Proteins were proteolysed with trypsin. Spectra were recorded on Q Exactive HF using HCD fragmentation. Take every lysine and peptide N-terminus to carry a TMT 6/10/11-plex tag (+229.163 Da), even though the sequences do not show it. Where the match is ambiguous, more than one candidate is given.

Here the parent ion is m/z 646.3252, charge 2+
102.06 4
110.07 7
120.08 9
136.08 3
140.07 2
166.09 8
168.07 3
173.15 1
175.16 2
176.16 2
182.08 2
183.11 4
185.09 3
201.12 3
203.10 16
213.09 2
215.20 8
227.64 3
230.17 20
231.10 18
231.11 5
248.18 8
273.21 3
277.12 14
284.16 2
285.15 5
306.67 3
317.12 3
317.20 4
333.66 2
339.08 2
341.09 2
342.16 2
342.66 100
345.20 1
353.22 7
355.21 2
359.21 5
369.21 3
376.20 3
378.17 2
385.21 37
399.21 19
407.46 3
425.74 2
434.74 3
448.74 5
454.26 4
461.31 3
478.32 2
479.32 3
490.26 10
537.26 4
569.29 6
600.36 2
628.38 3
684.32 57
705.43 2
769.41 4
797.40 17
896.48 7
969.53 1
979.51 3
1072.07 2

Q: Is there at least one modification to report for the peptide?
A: No, nothing to report.

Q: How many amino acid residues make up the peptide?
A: It has 9 residues.

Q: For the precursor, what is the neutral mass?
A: Evaluating 2 × (m/z − 1.00728) gives 1290.636 Da.

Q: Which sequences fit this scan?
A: {"SHDDIVTEF": "99%"}

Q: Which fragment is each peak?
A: 166.09: y1, 317.20: b1, 454.26: b2, 569.29: b3, 684.32: b4, 342.66: b4++, 797.40: b5, 399.21: b5++, 896.48: b6, 448.74: b6++, 277.12: y2-H2O, 378.17: y3-H2O, 333.66: b4-H2O++, 979.51: b7-H2O, 490.26: b7-H2O++, 769.41: a5, 183.11: internal-VT-H2O, 201.12: internal-VT, 203.10: internal-TE-CO, 213.09: internal-TE-H2O, 231.10: internal-TE, 102.06: Imm-E, 110.07: Imm-H, 120.08: Imm-F, 230.17: whole tag

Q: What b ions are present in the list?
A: b1, b2, b3, b4, b5 and b6.